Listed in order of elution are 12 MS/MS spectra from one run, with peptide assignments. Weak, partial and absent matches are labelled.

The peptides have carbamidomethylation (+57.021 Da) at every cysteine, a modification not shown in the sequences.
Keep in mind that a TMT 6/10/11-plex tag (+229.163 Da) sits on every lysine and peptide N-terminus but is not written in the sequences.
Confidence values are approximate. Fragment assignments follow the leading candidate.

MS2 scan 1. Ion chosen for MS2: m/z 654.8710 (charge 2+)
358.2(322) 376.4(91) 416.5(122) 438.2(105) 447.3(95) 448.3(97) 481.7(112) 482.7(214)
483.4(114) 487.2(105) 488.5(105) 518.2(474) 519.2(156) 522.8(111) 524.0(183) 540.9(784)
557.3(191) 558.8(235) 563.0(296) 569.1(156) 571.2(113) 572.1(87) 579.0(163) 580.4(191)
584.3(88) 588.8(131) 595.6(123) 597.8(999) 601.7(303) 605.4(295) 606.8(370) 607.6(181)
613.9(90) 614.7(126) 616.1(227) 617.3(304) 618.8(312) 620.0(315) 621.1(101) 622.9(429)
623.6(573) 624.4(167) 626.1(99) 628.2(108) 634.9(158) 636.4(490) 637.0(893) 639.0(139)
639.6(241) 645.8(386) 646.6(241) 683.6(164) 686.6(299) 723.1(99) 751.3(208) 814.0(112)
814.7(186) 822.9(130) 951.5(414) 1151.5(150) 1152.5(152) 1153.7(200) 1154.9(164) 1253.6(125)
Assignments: {"416.5": "y4", "487.2": "y5", "686.6": "y7", "814.7": "y8", "951.5": "y9", "358.2": "b1", "623.6": "b3", "751.3": "b4", "605.4": "b3-H2O", "645.8": "precursor-H2O 2+"}
Peptide candidates:
1. QHQQAAAAVR | 0.95
Matched intensity: 20%

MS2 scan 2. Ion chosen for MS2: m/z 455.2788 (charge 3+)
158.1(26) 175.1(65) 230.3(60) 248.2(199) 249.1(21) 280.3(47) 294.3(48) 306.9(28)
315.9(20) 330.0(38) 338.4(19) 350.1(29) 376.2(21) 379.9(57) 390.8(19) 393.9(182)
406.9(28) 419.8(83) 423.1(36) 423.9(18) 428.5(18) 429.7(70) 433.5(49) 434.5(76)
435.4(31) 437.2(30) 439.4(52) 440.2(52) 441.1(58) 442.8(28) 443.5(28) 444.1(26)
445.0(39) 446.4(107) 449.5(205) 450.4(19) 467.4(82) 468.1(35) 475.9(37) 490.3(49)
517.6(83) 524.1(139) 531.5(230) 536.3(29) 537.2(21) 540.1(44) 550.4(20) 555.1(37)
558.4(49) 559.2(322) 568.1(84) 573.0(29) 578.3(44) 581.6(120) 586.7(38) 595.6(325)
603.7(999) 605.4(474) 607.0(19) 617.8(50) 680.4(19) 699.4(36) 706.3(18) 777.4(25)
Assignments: {"175.1": "y1", "578.3": "y4", "706.3": "y5", "777.4": "y6", "393.9": "b3 2+", "467.4": "b4 2+", "531.5": "b5 2+", "595.6": "b6 2+", "559.2": "a1", "449.5": "precursor-H2O 3+"}
Peptide candidates:
1. KAQFQQR | 0.85
Matched intensity: 28%

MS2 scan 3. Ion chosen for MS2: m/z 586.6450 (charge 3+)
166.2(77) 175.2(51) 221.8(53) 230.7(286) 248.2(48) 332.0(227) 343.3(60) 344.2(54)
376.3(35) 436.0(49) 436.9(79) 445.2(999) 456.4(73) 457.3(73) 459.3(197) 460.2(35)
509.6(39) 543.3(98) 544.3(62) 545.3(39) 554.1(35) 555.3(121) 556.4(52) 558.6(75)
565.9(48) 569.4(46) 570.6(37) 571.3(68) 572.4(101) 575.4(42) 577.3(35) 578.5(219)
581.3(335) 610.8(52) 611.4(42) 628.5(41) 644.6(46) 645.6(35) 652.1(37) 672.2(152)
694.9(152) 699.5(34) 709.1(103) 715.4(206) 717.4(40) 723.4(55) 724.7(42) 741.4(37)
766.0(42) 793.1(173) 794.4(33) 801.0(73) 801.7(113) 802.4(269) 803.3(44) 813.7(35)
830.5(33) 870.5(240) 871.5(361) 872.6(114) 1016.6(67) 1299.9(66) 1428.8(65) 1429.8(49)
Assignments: {"175.2": "y1", "166.2": "y2 2+", "230.7": "y3 2+", "575.4": "y4", "332.0": "y5 2+", "445.2": "y7 2+", "652.1": "y11 2+", "343.3": "b1", "456.4": "b2", "543.3": "b3", "741.4": "b5", "870.5": "b6", "871.5": "y7-NH3", "723.4": "b5-H2O", "872.6": "y7-NH3 isotope"}
Peptide candidates:
1. LISPTEPESDERR | 0.95
Matched intensity: 41%

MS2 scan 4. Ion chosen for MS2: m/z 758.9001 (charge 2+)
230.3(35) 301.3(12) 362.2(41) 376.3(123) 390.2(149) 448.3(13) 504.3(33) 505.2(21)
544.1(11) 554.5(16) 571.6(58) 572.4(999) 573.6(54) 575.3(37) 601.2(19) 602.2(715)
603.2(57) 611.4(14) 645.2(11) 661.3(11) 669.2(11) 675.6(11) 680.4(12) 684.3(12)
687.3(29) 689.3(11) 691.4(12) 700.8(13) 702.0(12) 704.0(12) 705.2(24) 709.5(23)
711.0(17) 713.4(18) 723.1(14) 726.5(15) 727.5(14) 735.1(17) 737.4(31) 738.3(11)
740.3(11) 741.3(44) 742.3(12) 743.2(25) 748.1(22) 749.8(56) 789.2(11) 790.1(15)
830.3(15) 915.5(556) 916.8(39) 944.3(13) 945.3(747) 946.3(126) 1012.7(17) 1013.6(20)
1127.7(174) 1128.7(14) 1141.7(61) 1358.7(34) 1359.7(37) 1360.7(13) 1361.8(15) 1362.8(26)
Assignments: {"376.3": "y1", "572.4": "y3", "687.3": "y4", "915.5": "y6", "1127.7": "y8", "390.2": "b1", "602.2": "b3", "945.3": "b6", "1141.7": "b8", "1013.6": "y7-NH3", "362.2": "a1", "749.8": "precursor-H2O 2+", "603.2": "b3 isotope", "946.3": "b6 isotope", "1128.7": "y8 isotope"}
Peptide candidates:
1. CPDPMDPVK | 0.85
Matched intensity: 80%

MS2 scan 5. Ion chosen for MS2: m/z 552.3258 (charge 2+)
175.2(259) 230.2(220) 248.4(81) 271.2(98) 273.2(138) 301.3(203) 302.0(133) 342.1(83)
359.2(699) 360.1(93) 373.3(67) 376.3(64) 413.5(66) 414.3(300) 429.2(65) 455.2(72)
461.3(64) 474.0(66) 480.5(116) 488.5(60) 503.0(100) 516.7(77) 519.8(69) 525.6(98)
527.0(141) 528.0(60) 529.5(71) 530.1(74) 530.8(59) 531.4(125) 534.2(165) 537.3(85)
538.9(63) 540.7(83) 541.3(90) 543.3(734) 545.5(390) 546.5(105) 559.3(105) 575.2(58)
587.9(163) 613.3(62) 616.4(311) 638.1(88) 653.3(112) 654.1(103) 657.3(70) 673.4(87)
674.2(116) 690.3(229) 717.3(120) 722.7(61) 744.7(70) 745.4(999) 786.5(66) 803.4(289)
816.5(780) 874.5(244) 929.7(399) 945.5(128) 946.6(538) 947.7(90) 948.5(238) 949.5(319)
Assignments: {"175.2": "y1", "359.2": "y3", "559.3": "y5", "690.3": "y6", "803.4": "y7", "301.3": "b1", "414.3": "b2", "545.5": "b3", "616.4": "b4", "745.4": "b5", "816.5": "b6", "929.7": "b7", "673.4": "y6-NH3", "786.5": "y7-NH3", "273.2": "a1", "271.2": "y2-NH3 or y5-H2O 2+", "543.3": "precursor-H2O 2+", "360.1": "y3 isotope", "546.5": "b3 isotope"}
Peptide candidates:
1. ALMAEALR | 0.99
Matched intensity: 55%

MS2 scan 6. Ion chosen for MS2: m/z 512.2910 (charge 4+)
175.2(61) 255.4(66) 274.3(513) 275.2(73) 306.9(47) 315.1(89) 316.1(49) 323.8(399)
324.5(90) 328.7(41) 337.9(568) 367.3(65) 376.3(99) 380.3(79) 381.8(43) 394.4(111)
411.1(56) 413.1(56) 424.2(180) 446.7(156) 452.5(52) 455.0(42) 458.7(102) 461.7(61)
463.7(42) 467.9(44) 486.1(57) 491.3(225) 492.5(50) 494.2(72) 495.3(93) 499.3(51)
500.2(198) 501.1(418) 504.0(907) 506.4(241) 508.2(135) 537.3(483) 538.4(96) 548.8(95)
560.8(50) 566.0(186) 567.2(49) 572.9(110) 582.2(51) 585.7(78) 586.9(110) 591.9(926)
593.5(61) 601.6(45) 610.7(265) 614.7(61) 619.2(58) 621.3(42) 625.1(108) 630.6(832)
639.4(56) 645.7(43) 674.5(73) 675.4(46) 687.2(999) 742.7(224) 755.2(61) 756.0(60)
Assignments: {"175.2": "y1", "274.3": "y2", "500.2": "y4", "566.0": "y9 2+", "630.6": "y10 2+", "687.2": "y11 2+", "504.0": "y12 3+", "367.3": "b1", "424.2": "b2", "537.3": "b3", "674.5": "b4", "337.9": "b4 2+", "394.4": "b5 2+", "572.9": "b8 2+", "548.8": "b12 3+", "591.9": "b13 3+", "625.1": "b14 3+", "538.4": "b3 isotope"}
Peptide candidates:
1. HGIHLEDLFVRPEVR | 0.98
Matched intensity: 60%

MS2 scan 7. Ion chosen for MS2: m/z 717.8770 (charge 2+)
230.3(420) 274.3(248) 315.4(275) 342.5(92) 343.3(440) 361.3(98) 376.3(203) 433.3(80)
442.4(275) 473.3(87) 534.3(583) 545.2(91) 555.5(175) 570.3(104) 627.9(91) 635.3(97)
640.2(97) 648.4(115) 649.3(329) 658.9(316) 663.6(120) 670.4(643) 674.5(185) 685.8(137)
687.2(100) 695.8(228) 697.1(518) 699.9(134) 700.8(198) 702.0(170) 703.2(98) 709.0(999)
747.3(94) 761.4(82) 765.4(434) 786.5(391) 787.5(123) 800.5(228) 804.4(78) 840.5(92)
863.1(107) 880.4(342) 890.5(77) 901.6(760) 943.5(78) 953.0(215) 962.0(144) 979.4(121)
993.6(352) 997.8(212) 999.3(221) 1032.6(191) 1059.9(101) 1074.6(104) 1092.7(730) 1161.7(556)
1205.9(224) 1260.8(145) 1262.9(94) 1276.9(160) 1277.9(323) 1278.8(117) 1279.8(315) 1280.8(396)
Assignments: {"274.3": "y2", "534.3": "y4", "649.3": "y5", "433.3": "y7 2+", "979.4": "y8", "1092.7": "y9", "343.3": "b1", "570.3": "b3", "786.5": "b5", "901.6": "b6", "1032.6": "b7", "1161.7": "b8", "1260.8": "b9", "747.3": "y6-NH3", "1074.6": "y9-H2O", "315.4": "a1", "709.0": "precursor-H2O 2+", "787.5": "b5 isotope"}
Peptide candidates:
1. ILNTDDMEVR | 0.98
Matched intensity: 41%

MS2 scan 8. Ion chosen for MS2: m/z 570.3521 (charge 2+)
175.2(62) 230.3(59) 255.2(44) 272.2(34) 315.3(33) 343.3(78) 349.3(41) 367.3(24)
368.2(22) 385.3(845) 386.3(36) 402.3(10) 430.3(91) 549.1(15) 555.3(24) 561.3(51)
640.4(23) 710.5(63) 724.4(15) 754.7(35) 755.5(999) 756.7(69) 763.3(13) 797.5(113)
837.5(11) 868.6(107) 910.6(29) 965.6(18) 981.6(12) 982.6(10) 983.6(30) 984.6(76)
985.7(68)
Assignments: {"175.2": "y1", "272.2": "y2", "385.3": "y3", "710.5": "y6", "797.5": "y7", "343.3": "b1", "430.3": "b2", "640.4": "b4", "755.5": "b5", "868.6": "b6", "965.6": "b7", "255.2": "y2-NH3", "367.3": "y3-H2O", "315.3": "a1", "402.3": "a2", "561.3": "precursor-H2O 2+", "386.3": "y3 isotope"}
Peptide candidates:
1. LSPLDLPR | 0.95
Matched intensity: 83%

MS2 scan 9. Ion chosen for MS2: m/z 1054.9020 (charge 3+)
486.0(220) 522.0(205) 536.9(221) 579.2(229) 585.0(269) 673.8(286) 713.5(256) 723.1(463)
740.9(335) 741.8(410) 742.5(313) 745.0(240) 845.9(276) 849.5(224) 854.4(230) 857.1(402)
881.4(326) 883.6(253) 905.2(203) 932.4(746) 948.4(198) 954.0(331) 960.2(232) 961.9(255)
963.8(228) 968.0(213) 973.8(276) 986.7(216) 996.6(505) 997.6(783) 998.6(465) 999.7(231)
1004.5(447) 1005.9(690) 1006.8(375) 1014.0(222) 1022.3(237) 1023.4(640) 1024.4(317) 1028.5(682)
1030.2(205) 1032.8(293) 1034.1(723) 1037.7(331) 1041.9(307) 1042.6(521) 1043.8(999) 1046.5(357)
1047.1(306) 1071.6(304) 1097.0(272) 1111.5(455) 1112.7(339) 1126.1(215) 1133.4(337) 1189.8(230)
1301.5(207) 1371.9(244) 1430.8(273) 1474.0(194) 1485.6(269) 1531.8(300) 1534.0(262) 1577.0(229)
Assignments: {"1042.6": "y9", "522.0": "y9 2+", "1371.9": "y12", "1046.5": "y18 2+", "1097.0": "y19 2+", "486.0": "b5 2+", "1071.6": "b6", "585.0": "b7 2+", "723.1": "b9 2+", "845.9": "b11 2+", "1004.5": "b14 2+", "1301.5": "b20 2+"}
Peptide candidates:
1. KVAVNTPLYMDTNTNPSAILQEER | 0.80

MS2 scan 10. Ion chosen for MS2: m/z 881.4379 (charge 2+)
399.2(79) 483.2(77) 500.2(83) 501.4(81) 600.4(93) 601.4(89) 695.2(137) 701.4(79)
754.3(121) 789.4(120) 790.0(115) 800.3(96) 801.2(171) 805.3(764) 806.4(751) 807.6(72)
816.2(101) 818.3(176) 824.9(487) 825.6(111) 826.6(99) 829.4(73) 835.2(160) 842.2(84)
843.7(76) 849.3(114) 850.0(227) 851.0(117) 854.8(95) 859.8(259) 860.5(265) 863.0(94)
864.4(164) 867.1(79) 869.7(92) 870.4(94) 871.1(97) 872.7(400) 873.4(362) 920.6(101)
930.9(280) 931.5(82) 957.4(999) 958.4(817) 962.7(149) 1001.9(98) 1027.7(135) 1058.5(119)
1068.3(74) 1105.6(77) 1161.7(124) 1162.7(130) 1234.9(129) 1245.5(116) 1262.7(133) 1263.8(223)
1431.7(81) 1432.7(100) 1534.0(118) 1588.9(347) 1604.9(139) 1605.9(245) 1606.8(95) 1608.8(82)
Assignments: {"500.2": "y4", "805.3": "y7", "920.6": "y8", "1431.7": "y12", "695.2": "b4", "842.2": "b5", "957.4": "b6", "483.2": "y4-NH3", "1245.5": "b9-NH3", "872.7": "precursor-H2O 2+", "873.4": "precursor-NH3 2+"}
Peptide candidates:
1. TSYNFDFGTPLDR | 0.70

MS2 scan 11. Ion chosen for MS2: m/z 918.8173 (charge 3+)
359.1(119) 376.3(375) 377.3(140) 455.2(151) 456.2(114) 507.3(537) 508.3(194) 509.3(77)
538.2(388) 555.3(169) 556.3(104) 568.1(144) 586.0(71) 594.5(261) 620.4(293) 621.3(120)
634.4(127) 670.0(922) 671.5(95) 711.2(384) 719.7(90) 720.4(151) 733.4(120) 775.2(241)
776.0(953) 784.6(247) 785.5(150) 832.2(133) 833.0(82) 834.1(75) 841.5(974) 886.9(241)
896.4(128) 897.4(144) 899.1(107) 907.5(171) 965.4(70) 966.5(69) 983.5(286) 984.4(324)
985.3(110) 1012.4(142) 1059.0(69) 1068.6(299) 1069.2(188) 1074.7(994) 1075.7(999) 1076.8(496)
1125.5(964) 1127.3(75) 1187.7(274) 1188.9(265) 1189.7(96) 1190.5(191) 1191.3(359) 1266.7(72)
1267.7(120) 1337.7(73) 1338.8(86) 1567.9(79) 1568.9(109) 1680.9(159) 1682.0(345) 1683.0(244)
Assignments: {"376.3": "y1", "507.3": "y2", "620.4": "y3", "733.4": "y4", "1074.7": "y7", "1187.7": "y8", "594.5": "y8 2+", "886.9": "y13 2+", "359.1": "b1", "555.3": "b3", "896.4": "b6", "983.5": "b7", "1266.7": "b9", "1337.7": "b10", "719.7": "b11 2+", "1567.9": "b12", "784.6": "b12 2+", "1680.9": "b13", "965.4": "b7-H2O", "1059.0": "b17-H2O 2+", "538.2": "y7 2+ or b3-NH3", "508.3": "y2 isotope", "621.3": "y3 isotope"}
Peptide candidates:
1. EPVDPESPWATELPDELLMK | 0.99
Matched intensity: 33%

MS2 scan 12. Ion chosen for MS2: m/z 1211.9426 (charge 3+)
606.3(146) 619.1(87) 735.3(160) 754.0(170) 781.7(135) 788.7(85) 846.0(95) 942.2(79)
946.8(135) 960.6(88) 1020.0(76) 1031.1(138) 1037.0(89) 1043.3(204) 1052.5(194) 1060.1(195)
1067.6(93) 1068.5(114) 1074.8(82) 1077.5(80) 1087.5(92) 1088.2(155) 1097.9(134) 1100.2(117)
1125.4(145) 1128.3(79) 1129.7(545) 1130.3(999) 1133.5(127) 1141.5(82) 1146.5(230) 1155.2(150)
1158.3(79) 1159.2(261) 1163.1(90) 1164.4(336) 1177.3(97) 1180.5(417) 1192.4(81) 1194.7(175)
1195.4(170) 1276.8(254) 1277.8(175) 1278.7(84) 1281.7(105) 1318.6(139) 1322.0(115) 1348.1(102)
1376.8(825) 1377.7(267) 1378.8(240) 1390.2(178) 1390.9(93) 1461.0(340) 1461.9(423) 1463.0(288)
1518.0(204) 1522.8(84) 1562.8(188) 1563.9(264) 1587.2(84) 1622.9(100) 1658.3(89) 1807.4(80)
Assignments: {"606.3": "y6", "735.3": "y7", "1052.5": "y10", "1180.5": "y11", "1376.8": "y13", "1562.8": "y14", "846.0": "y15 2+", "1087.5": "y20 2+", "1276.8": "b9", "1461.0": "b11", "1518.0": "b12", "1037.0": "b17 2+", "1129.7": "b18 2+", "1390.9": "b23-H2O 2+", "1277.8": "b9 isotope", "1377.7": "y13 isotope"}
Peptide candidates:
1. LLLDSCMTILAGPESLQWPVQSETEAAASMR | 0.90
Matched intensity: 35%

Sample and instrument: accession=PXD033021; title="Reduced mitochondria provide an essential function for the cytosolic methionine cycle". Origin (species): Paratrimastix pyriformis. Differential centrifugation fractions (9 pellets plus cytosol); SP3 trypsin digestion; TMT10plex labelling; pooled and high-pH reversed-phase fractionated into 8 fractions; nanoLC on 50 cm EASY-Spray column, Orbitrap Fusion SPS-MS3. Sample details: material: cells; tmt channels: differential centrifugation subcellular fractions (LOPIT). The sample was digested using trypsin. The measurements used Orbitrap Fusion as the mass spectrometer and CID for fragmentation. The fragment scans are low resolution (about ±0.5 m/z).